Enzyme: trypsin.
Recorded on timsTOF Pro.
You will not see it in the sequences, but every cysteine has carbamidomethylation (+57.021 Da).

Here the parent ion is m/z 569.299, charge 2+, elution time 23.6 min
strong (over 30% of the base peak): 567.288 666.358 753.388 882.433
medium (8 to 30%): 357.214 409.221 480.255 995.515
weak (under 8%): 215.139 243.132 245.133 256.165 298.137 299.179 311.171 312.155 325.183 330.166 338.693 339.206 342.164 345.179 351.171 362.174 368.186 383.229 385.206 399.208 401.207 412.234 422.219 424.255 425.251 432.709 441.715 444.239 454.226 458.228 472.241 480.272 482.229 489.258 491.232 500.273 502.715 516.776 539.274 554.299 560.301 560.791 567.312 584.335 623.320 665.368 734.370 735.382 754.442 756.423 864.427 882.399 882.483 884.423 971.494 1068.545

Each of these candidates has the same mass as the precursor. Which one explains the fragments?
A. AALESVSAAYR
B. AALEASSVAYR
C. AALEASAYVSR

Choose A, AALESVSAAYR. b and y ions matched to peaks: 11 for A, 7 for B and 6 for C.

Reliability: high
Peak assignments:
m/z 215.139: int. LE-28
m/z 243.132: int. LE
m/z 256.165: b3
m/z 312.155: int. LES-18
m/z 330.166: int. LES
m/z 345.179: int. SVSA
m/z 357.214: a4
m/z 385.206: b4
m/z 409.221: y3
m/z 432.709: y8-18^2
m/z 441.715: y8^2
m/z 454.226: b5-18
m/z 472.241: b5
m/z 480.255: y4
m/z 489.258: y9-18^2
m/z 560.791: precursor-17^2
m/z 567.288: y5
m/z 666.358: y6
m/z 735.382: y7-18
m/z 753.388: y7
m/z 864.427: y8-18
m/z 882.433: y8
m/z 995.515: y9